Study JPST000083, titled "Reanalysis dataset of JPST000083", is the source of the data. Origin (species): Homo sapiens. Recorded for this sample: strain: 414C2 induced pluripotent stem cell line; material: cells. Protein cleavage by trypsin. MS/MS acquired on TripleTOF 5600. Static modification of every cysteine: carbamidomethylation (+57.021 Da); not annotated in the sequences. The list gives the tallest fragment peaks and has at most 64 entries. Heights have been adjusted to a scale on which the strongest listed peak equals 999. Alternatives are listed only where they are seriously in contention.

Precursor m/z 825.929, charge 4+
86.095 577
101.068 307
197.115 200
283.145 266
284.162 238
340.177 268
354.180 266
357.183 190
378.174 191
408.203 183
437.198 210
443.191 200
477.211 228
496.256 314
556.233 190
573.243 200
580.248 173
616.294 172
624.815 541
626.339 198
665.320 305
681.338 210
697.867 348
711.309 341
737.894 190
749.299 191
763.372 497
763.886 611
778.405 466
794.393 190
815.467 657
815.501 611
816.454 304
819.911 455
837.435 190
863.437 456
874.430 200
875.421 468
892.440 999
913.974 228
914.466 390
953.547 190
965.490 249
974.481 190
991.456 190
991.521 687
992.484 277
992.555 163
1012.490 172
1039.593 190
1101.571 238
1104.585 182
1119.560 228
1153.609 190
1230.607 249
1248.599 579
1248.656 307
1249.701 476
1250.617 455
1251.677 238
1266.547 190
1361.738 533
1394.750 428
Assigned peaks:
- Imm-L/I, 86.095
- b3, 283.145
- b6-NH3, 477.211
- y14^2+, 763.372
- y15^2+, 819.911
- y16^2+, 863.437
- b11-H2O, 874.430
- b11, 892.440
- b12-NH3, 974.481
- b13, 1119.560
- b14-H2O, 1230.607
- b14, 1248.599
- y11, 1250.617
Peptide candidates:
1) GPQGPGGGGINVQEILTSIMGSPNSHPSEELLK [good]
Intensity explained: 27%
From protein: Serine/threonine-protein phosphatase 1 regulatory subunit 10 (PPP1R10, Q96QC0)
Location: 570-602
Order taken from the database: G1-Q3, G4-N11, V12-Q13, I15-T17, M20-S22, P23-K33